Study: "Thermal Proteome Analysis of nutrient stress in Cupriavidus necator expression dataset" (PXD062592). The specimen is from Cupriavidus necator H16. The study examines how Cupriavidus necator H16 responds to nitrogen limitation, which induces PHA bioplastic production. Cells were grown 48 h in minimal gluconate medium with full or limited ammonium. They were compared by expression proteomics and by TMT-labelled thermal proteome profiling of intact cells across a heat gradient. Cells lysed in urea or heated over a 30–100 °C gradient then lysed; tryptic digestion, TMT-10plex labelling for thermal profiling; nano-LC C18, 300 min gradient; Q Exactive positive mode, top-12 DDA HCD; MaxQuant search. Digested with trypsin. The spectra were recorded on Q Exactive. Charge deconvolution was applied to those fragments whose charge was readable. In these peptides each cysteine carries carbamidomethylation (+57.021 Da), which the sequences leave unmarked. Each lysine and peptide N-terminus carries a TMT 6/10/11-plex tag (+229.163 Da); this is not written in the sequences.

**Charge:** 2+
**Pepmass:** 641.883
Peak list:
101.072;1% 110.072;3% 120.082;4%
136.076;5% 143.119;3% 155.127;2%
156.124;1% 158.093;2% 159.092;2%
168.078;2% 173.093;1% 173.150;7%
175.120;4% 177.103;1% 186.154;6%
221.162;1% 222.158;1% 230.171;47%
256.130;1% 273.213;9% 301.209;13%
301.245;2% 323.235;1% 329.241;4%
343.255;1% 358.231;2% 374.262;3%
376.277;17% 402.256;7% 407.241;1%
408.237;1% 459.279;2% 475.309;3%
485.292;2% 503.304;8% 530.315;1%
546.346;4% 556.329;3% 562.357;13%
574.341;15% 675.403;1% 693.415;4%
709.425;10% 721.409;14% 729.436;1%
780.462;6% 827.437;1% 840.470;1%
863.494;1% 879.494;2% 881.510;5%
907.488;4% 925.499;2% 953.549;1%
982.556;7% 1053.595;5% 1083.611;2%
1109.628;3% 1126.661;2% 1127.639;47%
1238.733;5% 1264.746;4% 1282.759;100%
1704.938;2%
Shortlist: {"ATTAFWK": 0.99}
Chemical formula: C56[13C]8H97N11[15N]2O14; Calculated mass: 1281.7487 Da; Bonds covered: 6 of 6; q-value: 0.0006; Protein match: Elongation factor G (fusA, Q0K611); Position in protein: 67-73; Taxon: Cupriavidus necator; Measured neutral mass: 1281.751 Da; Specificity: one end was not made by the enzyme
Fragment assignments: prec = 1282.759 | cleaved tag = 230.171 | y1 = 376.277 | b4 = 574.341 | b5 = 721.409 | y2 = 562.357 | b1 = 301.209 | y3 = 709.425 | a1 = 273.213 | b3 = 503.304 | y6 = 982.556 | b2 = 402.256 | y4 = 780.462 | y5 = 881.510 | F immonium = 120.082 | a4 = 546.346 | a5 = 693.415 | b6 = 907.488 | a3 = 475.309 | a2 = 374.262 | b4-H2O = 556.329 | a6 = 879.494 | W immonium = 159.092 | b3-H2O = 485.292 | y5-H2O = 863.494